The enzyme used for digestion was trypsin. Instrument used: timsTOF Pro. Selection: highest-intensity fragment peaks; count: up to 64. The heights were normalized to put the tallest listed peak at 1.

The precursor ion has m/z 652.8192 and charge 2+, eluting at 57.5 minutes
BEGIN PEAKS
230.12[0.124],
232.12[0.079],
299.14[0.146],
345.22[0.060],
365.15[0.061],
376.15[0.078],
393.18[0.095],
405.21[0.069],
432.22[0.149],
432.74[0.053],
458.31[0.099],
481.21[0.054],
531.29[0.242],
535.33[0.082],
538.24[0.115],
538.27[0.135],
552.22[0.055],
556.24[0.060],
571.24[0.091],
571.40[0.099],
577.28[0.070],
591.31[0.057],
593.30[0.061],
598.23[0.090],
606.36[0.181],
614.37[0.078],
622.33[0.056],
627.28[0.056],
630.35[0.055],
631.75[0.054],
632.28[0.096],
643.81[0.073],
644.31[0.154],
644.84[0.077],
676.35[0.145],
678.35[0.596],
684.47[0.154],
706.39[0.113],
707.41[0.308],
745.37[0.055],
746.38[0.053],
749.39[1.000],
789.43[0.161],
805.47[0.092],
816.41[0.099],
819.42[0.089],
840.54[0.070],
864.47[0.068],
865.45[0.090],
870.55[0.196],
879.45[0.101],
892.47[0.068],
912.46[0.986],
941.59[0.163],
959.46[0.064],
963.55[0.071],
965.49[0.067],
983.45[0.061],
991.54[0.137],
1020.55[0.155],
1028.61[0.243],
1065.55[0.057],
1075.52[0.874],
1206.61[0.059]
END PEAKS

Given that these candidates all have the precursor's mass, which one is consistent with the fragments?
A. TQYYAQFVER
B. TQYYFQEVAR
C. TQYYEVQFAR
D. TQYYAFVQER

D

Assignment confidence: near certain
Marked peaks:
- y3, 432.22
- y4, 531.29
- y5, 678.35
- y6, 749.39
- y7, 912.46
- y8, 1075.52
- y8++, 538.27
- b2, 230.12
- b3, 393.18
- b4, 556.24
- b5, 627.28
- b3-NH3, 376.15
- b4-H2O, 538.24
- b8-H2O, 983.45
- precursor-H2O++, 643.81
- precursor-NH3++, 644.31